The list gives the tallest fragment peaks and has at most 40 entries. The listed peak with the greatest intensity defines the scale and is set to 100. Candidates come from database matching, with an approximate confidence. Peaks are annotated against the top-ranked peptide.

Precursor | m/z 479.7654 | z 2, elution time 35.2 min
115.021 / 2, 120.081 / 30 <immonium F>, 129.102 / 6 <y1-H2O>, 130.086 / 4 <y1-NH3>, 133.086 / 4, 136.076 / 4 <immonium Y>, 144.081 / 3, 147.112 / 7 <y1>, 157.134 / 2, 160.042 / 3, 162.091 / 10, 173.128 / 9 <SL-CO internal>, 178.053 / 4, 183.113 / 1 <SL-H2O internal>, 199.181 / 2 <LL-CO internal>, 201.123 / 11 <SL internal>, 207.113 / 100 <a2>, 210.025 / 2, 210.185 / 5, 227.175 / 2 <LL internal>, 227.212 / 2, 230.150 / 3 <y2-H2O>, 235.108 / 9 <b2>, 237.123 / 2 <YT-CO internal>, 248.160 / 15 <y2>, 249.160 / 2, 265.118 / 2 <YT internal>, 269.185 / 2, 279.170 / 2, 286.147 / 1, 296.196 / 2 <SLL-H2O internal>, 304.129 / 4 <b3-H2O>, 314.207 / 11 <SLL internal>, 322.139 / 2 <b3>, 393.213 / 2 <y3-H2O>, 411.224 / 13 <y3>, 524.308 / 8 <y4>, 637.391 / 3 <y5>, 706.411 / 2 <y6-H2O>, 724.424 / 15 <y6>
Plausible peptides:
#1 SFSLLYTK 0.99
Molecular formula: C46H71N9O13 | Theoretical neutral mass: 957.5171 Da | Precursor error: -0.9 ppm | Intensity explained: 86% | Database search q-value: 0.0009 | Observed mass: 957.516 Da | Order not fixed by the main ion series: S1-F2

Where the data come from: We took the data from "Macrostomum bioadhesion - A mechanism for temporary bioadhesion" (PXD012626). The material is from Macrostomum lignano. Conditions of this sample: strain: DV1; material: adhesive footprints. Peptides were generated by digestion with trypsin. Fragmentation: HCD; instrument: Q Exactive.